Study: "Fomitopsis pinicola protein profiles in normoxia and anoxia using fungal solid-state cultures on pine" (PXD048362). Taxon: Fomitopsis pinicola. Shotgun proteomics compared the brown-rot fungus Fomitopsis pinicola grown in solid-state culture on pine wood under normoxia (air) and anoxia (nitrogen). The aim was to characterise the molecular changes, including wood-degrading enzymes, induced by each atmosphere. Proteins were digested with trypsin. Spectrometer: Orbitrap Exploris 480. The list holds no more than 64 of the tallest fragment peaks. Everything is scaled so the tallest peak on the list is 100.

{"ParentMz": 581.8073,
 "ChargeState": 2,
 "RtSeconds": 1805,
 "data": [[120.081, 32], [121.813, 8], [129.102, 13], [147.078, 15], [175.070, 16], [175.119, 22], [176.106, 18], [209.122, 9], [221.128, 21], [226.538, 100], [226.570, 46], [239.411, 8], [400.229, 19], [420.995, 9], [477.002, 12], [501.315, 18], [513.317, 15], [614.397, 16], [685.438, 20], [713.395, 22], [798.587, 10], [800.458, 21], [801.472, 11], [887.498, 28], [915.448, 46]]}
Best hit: SSTSDAIQVVR - near certain, 99%
Molecular formula: C47H83N15O19 | Calculated mass: 1161.5990 Da | Bonds covered: 7 of 10 | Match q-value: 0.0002 | Observed mass: 1161.600 Da
Peak annotations: 175.119 = y(1) +R; 501.315 = y(4) +QVV; 614.397 = y(5) +I; 685.438 = y(6) +A; 800.458 = y(7) +D; 887.498 = y(8) +S; 175.070 = b(2) +SS; 147.078 = a(2)